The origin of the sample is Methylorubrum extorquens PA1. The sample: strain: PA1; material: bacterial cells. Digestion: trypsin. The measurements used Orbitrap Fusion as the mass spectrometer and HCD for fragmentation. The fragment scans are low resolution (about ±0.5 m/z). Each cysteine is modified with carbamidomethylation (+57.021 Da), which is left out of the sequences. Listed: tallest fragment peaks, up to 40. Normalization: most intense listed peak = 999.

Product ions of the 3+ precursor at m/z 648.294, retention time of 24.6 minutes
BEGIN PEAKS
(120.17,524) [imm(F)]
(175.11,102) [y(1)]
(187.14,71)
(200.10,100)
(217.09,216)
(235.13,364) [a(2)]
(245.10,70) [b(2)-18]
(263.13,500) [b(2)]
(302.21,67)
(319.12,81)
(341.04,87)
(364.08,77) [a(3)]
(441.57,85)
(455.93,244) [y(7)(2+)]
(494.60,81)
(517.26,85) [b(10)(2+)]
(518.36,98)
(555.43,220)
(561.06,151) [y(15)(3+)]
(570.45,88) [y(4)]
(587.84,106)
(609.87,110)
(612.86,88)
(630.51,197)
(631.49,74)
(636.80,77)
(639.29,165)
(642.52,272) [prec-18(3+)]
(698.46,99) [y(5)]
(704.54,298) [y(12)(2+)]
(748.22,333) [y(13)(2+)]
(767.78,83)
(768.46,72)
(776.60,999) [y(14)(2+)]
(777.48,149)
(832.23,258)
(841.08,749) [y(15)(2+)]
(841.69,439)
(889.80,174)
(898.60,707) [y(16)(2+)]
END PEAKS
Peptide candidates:
1. FDEGSIGRGNPDQEHER	99%
Elemental formula: C79H119N27O31
Cleavages seen: 9 of 16
Protein: UPF0262 protein BK022_14910 (BK022_14910, A0A1S1P2X8)
Protein's organism: Methylorubrum extorquens
Neutral mass: 1941.860 Da
Residues whose order the peaks leave open: I6-N10, P11-D12, E14-E16